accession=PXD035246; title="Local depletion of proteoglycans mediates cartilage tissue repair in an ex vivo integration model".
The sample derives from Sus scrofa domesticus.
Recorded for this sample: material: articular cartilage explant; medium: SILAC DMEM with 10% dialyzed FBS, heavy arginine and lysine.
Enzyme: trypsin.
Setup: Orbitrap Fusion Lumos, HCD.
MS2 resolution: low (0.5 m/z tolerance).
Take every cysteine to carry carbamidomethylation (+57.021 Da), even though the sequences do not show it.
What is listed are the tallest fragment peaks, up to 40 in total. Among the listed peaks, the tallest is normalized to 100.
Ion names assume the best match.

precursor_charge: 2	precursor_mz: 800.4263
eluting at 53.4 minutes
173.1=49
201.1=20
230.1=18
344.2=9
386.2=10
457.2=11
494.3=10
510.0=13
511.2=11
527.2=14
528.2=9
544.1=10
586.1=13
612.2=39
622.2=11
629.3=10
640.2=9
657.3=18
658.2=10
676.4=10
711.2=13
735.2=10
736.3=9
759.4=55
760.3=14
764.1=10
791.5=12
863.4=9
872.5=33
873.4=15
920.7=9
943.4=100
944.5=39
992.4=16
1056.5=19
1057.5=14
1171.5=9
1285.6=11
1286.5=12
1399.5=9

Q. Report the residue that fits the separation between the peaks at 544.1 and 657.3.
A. The gap is 113.2, which matches leucine or isoleucine (L/I), residue mass 113.1.

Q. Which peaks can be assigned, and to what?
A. y4 (511.2), y5 (612.2), y6 (759.4), y7 (872.5), y8 (943.4), y9 (1056.5), y11 (1285.6), y12 (1399.5), b2 (201.1), b5 (544.1), b6 (657.3), y4-NH3 (494.3), b5-NH3 (527.2), b6-NH3 (640.2), b7-NH3 (711.2), a2 (173.1), a6 (629.3), parent-H2O(2+) (791.5), b6 13C (658.2), y6 13C (760.3), y7 13C (873.4), y8 13C (944.5), y9 13C (1057.5)

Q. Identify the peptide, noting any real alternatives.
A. SINDNIAIFTEVQK(+8), confident, 99%